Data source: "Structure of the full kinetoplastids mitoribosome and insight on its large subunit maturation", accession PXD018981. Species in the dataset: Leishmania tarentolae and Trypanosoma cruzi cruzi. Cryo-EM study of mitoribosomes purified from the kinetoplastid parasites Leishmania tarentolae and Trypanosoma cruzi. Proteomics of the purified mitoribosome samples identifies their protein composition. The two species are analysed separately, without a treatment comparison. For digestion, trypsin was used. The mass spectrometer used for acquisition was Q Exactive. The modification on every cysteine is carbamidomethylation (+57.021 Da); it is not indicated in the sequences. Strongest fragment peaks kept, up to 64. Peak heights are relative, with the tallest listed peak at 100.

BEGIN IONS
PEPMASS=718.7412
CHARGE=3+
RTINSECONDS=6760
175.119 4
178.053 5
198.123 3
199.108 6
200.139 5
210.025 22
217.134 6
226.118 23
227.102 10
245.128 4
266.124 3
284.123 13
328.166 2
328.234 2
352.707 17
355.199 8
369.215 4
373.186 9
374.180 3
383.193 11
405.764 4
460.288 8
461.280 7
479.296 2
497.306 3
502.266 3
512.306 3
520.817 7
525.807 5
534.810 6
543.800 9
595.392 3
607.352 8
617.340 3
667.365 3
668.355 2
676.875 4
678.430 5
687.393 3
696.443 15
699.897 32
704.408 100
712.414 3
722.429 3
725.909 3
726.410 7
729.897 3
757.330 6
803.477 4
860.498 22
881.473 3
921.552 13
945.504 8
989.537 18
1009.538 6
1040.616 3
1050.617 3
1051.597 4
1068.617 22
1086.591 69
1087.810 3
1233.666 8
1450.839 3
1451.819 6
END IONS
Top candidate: AKKGPLTPQFPEGVPFTAIR, probability 99%
Explained intensity: 75%; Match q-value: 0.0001; Observed mass: 2153.202 Da; Residues the ladder does not order: A1-K2, G4-L6, P8-Q9, T17-I19
Assigned peaks: 175.12 = y1 | 198.12 = int. PQ-CO | 199.11 = int. TP | 200.14 = b2 | 217.13 = int. FP-CO | 226.12 = int. PQ | 227.10 = int. PE | 245.13 = int. FP | 284.12 = int. PEG | 328.23 = b3 | 352.71 = y6^2 | 369.22 = int. GPLT | 373.19 = int. PQF | 383.19 = int. PEGV | 460.29 = y4 | 461.28 = b9^2 | 525.81 = b10-H2O^2 | 534.81 = b10^2 | 543.80 = y10^2 | 595.39 = b6 | 607.35 = y5 | 617.34 = y11^2 | 667.37 = b13-H2O^2 | 678.43 = b7-H2O | 696.44 = b7 | 704.41 = y6 | 725.91 = b14^2 | 729.90 = y13^2 | 803.48 = y7 | 860.50 = y8 | 921.55 = b9 | 989.54 = y9 | 1050.62 = b10-H2O | 1051.60 = b10-NH3 | 1068.62 = b10 | 1086.59 = y10 | 1233.67 = y11